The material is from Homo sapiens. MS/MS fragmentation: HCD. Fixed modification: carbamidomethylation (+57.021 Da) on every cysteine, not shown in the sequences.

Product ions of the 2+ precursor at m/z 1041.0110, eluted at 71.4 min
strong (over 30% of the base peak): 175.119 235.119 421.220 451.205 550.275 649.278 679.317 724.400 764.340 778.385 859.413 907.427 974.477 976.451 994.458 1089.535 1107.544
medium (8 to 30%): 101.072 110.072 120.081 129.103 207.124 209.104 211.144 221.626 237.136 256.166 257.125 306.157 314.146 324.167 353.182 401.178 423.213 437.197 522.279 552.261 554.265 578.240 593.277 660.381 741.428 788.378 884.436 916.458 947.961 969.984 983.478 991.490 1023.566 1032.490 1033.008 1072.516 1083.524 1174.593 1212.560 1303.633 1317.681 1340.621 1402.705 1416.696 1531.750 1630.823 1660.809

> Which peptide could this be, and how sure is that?
NAQHVEVESIPLPDMPHAP
Assignment confidence: confident

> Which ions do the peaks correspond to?
101.072: immonium Q; 110.072: immonium H; 207.124: internal-PH-CO; 209.104: internal-HA; 211.144: internal-IP; 235.119: internal-PH; 237.136: internal-HV; 306.157: y(3)-H2O; 314.146: b(3); 324.167: y(3); 421.220: y(4); 423.213: a(4); 437.197: internal-MPHA; 451.205: b(4); 522.279: a(5); 550.275: b(5); 552.261: y(5); 554.265: internal-PLPDM; 578.240: internal-PDMPH; 649.278: y(6)-H2O; 679.317: b(6); 764.340: y(7); 778.385: b(7); 859.413: y(8)-H2O; 884.436: y(16)²⁺; 907.427: b(8); 947.961: b(17)²⁺; 974.477: y(9); 976.451: b(9)-H2O; 983.478: b(18)²⁺; 994.458: b(9); 1032.490: prec-NH3²⁺; 1089.535: b(10)-H2O; 1107.544: b(10); 1174.593: y(11); 1303.633: y(12); 1317.681: b(12); 1402.705: y(13); 1531.750: y(14); 1630.823: y(15); 1660.809: b(15)

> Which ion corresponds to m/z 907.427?
The signal at m/z 907.427 is annotated b(8): the first 8 residues (NAQHVEVE), charge 1+.

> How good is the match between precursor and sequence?
Referenced to the computed m/z of 1041.0097, the error is +1.3 ppm.